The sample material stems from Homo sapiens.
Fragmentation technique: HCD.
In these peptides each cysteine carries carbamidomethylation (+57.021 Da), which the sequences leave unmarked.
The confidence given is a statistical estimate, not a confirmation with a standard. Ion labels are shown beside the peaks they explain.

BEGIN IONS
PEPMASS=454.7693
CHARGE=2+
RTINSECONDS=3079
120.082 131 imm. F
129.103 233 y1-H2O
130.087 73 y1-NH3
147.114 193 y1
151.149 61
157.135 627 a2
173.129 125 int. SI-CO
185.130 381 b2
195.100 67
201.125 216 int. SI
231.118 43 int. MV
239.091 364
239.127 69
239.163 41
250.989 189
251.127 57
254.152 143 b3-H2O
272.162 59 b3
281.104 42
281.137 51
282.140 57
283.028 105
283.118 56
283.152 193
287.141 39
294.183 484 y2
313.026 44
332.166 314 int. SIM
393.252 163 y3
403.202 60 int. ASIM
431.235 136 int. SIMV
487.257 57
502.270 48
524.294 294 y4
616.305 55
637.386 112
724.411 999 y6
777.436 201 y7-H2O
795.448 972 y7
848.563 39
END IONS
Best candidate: IASIMVFK
Est. probability: 0.99
PTMs: none
Chemical formula: C43H73N9O10S
Calculated monoisotopic mass: 907.5201 Da
Explained intensity: 77%
Protein match: Serine/threonine-protein phosphatase 6 catalytic subunit (PPP6C, O00743)
Location: 268-275